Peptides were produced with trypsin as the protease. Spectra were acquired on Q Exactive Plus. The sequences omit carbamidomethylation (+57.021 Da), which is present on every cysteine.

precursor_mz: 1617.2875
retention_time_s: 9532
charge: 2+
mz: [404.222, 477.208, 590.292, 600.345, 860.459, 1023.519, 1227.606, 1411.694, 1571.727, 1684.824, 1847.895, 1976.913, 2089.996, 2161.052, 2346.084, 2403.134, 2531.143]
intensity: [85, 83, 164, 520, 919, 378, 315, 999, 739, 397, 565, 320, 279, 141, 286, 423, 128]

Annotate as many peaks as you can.
404.222 y(3) +QTR, 600.345 y(5) +PV, 860.459 y(7) +PY, 1023.519 y(8) +Y, 1227.606 y(10) +GF, 1411.694 y(12) +PS, 1571.727 y(13) +C, 1684.824 y(14) +L, 1847.895 y(15) +Y, 1976.913 y(16) +E, 2089.996 y(17) +L, 2161.052 y(18) +A, 2346.084 y(20) +GQ, 2403.134 y(21) +G, 477.208 b(5), 590.292 b(6) +L

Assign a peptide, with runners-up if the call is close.
GGSFQLLQGGQALEYLCPSGFYPYPVQTR
Confidence in the match: 0.99
Also possible: none

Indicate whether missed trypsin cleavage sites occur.
Zero.

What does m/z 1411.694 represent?
The ion at m/z 1411.694 is y(12), corresponding to the last 12 residues (PSGFYPYPVQTR), charge 1+.

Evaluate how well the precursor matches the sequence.
The m/z should be 1617.2899 in theory, so the error is -1.5 ppm.

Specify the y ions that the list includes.
y3, y5, y7, y8, y10, y12, y13, y14, y15, y16, y17, y18, y20 and y21.